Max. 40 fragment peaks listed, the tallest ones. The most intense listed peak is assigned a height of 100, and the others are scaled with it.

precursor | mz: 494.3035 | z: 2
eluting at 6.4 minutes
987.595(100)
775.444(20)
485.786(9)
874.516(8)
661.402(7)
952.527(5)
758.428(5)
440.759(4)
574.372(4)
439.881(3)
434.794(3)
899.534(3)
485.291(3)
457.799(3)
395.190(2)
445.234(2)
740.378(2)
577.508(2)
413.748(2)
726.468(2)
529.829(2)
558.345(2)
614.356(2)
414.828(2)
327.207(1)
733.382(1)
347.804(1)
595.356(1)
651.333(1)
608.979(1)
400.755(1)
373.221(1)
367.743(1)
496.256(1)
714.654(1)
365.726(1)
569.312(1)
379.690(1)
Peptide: IVNSKAISR
Probability: 0.98
Chemical formula: C42H78N14O13
Share of listed intensity explained: 76%
Bonds covered: 5 of 8
Organism: Homo sapiens
Neutral mass: 986.592 Da
Matched peaks:
y5+ 574.372
y6+ 661.402
y7+ 775.444
y8+ 874.516
b3+ 327.207
b7+ 726.468
y7-NH3+ 758.428
b6-H2O+ 595.356
precursor-H2O++ 485.291
precursor-NH3++ 485.786
precursor+ 987.595

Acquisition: Sample from Homo sapiens. Sample conditions: material: pancreatic islets; clinical group: non-diabetic donor; treatment: none (untreated); extract: HLA class I-bound peptides (W6/32 immunoprecipitation). Enzyme field: none; sample not digested. Acquisition instrument: timsTOF SCP.